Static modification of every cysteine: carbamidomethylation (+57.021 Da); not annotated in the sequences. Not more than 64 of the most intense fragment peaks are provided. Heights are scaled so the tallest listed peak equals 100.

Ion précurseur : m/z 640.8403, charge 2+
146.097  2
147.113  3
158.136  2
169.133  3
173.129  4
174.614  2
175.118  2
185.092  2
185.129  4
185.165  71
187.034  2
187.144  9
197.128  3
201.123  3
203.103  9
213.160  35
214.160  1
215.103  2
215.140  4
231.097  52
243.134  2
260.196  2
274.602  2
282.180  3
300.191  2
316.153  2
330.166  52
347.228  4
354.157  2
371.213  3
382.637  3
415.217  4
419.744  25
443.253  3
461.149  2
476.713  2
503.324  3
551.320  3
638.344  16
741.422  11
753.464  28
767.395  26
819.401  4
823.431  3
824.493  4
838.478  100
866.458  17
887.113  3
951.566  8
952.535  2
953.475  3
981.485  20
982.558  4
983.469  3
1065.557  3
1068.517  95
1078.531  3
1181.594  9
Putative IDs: {"VLSN[+0.9840]VESGFSLK": "very high, 99%"}
Molecular formula: C57H93N13O20 | Monoisotopic mass: 1279.6660 Da | Bond coverage: 10 of 11 | Taxon: Homo sapiens | Residues the ladder does not order: G8-F9
Identified fragments:
- 147.113: y(1)
- 260.196: y(2)
- 347.228: y(3)
- 551.320: y(5)
- 638.344: y(6)
- 767.395: y(7)
- 866.458: y(8)
- 981.485: y(9)
- 1068.517: y(10)
- 1181.594: y(11)
- 213.160: b(2)
- 300.191: b(3)
- 415.217: b(4)
- 282.180: b(3)-H2O
- 185.165: a(2)
- 173.129: LS-CO internal
- 201.123: LS internal
- 215.103: N[+0.9840]V internal

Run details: Sample source (organism): Homo sapiens. Recorded for this sample: strain: HEK293T; material: virus-like particles; genotype: GAG-eDHFR bait; treatment: methotrexate-linked reversine. The peptides result from digestion with trypsin. Fragment ions were generated by HCD.